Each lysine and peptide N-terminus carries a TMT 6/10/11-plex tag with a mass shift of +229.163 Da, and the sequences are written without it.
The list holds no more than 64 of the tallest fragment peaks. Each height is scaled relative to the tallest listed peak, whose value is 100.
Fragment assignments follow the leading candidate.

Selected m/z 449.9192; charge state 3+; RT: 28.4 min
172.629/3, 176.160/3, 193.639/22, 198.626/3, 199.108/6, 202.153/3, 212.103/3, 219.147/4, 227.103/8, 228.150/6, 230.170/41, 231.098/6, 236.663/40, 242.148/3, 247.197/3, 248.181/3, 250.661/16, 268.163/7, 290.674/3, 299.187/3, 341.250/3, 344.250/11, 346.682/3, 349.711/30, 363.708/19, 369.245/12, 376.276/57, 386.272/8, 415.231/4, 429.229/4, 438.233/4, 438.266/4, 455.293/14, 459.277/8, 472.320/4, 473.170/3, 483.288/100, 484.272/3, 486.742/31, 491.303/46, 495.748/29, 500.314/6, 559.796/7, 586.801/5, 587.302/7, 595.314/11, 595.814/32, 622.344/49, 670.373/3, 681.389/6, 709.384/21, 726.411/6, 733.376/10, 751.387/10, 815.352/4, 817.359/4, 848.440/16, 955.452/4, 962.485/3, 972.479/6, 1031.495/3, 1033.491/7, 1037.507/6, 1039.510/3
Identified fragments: 193.639 is b(1)^2, 199.108 is int(PE-CO), 212.103 is int(NP), 227.103 is int(PE), 230.170 is whole tag, 242.148 is b(2)-NH3^2, 250.661 is b(2)^2, 290.674 is b(3)-NH3^2, 299.187 is b(3)^2, 363.708 is b(4)^2, 376.276 is y(1), 386.272 is b(1), 429.229 is b(5)^2, 472.320 is a(2), 473.170 is int(PEMD), 483.288 is b(2)-NH3, 486.742 is b(6)^2, 491.303 is y(2), 500.314 is b(2), 622.344 is y(3), 709.384 is b(4)-NH3, 726.411 is b(4), 733.376 is y(4)-H2O, 751.387 is y(4), 848.440 is y(5), 955.452 is b(6)-NH3, 962.485 is y(6), 972.479 is b(6)
Top hit: RNPEMDK
Assignment confidence: near certain
Theoretical neutral mass: 1346.7382 Da
Intensity explained: 62%
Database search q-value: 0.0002
Source protein: Muscle-specific protein 20 (Mp20, P14318)
Protein positions: 15-21
Organism: Drosophila melanogaster
Stretches of unproven order: none

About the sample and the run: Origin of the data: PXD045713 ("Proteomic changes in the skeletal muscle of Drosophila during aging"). The sample comes from Drosophila melanogaster. Sample details: run type: fraction series; strain: w1118; material: thorax (skeletal muscle), male; mixed conditions: age 1 week and 8 weeks; fraction: 9. The protease used was trypsin. The instrument was Orbitrap Fusion, and the fragmentation method was HCD.